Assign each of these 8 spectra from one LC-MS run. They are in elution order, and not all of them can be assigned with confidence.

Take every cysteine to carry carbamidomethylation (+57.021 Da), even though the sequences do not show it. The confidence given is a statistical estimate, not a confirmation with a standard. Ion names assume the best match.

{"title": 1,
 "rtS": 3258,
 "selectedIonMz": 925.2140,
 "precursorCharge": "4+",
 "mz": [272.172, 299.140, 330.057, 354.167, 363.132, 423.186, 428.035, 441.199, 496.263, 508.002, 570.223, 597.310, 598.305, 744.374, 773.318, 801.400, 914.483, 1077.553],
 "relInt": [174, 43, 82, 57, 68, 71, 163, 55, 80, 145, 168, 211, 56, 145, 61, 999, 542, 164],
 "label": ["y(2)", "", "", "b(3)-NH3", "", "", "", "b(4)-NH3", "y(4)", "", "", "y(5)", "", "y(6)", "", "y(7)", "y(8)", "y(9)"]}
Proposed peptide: QLESMQGPSVTVNHQKVIQLSSNN[Deamidated]YLGFTSHPR
Match confidence: long shot
Close rivals: Q[Deamidated]LESMQGPSVTVNHQKVIQLSSNNYLGFTSHPR - long shot; QLESMQGPSVTVN[Deamidated]HQKVIQLSSNNYLGFTSHPR - long shot; QLESMQGPSVTVNHQKVIQLSSN[Deamidated]NYLGFTSHPR - long shot

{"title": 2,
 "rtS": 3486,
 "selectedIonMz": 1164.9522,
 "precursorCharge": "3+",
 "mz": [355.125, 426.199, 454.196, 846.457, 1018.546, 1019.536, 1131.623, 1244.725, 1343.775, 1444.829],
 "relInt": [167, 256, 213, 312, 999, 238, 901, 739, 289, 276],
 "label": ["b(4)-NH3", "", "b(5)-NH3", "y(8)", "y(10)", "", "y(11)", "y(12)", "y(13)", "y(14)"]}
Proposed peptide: QADGVFKLVTNEETHYSKTVIITAGNGAFKPR isolated at M+1
Match confidence: toss-up

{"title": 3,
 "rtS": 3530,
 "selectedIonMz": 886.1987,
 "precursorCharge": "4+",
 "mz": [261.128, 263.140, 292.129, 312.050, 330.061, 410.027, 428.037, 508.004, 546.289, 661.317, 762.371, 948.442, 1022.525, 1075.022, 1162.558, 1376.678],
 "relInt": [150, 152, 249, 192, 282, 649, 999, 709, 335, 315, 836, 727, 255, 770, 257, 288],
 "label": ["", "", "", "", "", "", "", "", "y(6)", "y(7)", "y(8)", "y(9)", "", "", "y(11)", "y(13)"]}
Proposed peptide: VSYQVENTRVGQVANYDKLTLDVWTDGSTGPK isolated at M+1
Match confidence: toss-up

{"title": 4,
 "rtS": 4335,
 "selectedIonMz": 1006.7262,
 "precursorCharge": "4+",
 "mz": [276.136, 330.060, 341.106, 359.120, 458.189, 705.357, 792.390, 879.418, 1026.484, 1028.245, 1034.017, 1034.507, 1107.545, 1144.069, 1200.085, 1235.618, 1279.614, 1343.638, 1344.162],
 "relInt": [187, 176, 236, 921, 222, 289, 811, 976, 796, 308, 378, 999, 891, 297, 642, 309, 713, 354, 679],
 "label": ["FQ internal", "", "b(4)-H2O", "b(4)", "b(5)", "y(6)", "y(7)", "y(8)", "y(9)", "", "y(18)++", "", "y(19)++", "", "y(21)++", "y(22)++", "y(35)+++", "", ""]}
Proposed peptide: ADGDVFQDFSKQGASANAFTSFTRTAYLFSSTSNVER isolated at M+1
Match confidence: likely
Close rivals: ADGDVFQDFSKQGASAN[Deamidated]AFTSFTRTAYLFSSTSNVER - long shot
The extra dalton could be deamidation or an isotope peak.

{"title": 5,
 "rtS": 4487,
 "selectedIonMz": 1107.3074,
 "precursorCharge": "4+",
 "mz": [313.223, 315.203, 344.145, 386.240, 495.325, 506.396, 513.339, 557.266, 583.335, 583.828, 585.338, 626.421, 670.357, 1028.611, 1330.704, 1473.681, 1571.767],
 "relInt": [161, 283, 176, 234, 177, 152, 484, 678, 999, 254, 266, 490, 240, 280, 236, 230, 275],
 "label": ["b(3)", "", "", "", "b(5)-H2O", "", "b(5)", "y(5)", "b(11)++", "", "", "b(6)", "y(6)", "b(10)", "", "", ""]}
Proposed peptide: KALSILTVSDHVLTGEETTAEERQTTFHDMIEVALHSVSQ isolated at M+3
Match confidence: toss-up
Close rivals: KALSILTVSDHVLTGEETTAEERQ[Deamidated]TTFHDMIEVALHSVSQ isolated at M+2 - long shot
The extra dalton could be deamidation or an isotope peak.

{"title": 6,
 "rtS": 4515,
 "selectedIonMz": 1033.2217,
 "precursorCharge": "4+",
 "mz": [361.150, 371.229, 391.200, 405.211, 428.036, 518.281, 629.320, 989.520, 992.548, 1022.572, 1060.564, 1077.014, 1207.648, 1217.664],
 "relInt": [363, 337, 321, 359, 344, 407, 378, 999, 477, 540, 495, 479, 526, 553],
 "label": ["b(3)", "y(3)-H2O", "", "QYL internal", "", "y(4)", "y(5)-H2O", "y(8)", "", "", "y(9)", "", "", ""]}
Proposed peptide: TMQYLYAN[Deamidated]GDQHVFM[Oxidation]DTSSYEQLELSATQIEEELK isolated at M+1
Match confidence: toss-up
Close rivals: TMQYLYANGDQHVFM[Oxidation]DTSSYEQLELSATQIEEELK isolated at M+2 - long shot
The extra dalton could be deamidation or an isotope peak.

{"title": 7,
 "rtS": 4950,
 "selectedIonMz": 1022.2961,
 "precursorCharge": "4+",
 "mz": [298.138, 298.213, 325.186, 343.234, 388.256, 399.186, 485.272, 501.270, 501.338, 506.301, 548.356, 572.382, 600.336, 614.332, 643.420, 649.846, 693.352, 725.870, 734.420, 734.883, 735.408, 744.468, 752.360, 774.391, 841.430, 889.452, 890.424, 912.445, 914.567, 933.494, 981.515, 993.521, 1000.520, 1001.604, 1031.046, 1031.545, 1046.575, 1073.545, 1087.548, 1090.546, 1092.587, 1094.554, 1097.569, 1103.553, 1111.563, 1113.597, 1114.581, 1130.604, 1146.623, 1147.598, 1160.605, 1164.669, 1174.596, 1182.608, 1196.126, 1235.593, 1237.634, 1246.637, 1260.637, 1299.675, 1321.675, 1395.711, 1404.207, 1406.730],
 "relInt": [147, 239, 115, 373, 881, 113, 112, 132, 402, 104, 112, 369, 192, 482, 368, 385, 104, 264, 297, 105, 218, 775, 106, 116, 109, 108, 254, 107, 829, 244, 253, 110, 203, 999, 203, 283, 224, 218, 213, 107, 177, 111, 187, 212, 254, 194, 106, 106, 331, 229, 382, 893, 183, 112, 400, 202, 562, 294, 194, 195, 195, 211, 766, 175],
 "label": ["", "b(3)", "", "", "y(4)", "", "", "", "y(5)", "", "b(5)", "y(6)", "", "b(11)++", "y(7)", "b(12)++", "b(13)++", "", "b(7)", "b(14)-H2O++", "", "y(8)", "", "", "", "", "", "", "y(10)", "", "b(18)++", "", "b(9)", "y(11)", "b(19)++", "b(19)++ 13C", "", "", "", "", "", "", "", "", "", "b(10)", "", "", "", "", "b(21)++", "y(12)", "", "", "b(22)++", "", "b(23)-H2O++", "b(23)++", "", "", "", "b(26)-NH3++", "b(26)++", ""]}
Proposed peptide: ALILHADHELNASTFTARVCVATLSDIYSGITAAIGALK isolated at M+2
Match confidence: near certain

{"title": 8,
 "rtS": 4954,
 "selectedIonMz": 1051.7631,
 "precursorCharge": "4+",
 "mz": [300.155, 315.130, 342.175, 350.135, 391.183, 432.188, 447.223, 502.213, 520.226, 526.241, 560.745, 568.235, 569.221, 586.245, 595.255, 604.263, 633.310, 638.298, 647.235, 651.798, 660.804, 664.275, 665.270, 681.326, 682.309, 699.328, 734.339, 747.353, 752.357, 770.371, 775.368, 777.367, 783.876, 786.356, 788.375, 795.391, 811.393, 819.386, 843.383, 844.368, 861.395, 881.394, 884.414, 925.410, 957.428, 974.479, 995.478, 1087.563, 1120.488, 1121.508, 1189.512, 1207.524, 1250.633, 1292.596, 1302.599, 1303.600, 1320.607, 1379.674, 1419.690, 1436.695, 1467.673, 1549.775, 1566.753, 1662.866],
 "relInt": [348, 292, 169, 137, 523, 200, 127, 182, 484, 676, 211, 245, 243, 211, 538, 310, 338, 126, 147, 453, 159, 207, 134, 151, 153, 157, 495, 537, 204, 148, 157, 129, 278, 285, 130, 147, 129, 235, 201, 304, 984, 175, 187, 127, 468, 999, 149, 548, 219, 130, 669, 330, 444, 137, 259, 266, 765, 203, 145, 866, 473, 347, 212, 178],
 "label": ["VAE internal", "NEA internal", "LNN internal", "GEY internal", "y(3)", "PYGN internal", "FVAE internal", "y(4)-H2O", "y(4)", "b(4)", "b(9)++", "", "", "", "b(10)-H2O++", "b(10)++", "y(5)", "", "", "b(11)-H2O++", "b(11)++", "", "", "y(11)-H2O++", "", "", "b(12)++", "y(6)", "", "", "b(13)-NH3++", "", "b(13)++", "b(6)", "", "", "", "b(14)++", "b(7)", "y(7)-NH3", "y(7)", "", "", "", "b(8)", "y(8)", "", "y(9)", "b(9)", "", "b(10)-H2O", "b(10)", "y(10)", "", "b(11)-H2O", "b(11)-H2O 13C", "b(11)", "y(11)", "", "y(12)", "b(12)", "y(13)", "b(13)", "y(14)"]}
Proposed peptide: HQPYPYGNYSIFVAEVASTTNEALLGEYLLNNLEDEK isolated at M+2
Match confidence: very likely
Close rivals: HQPYPYGNYSIFVAEVASTTN[Deamidated]EALLGEYLLNNLEDEK isolated at M+1 - long shot
The extra dalton could be deamidation or an isotope peak.

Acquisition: The analysed material came from Bacillus subtilis. Sample details: extract: phosphopeptide enrichment. Protein cleavage by trypsin. Recorded on TripleTOF 5600.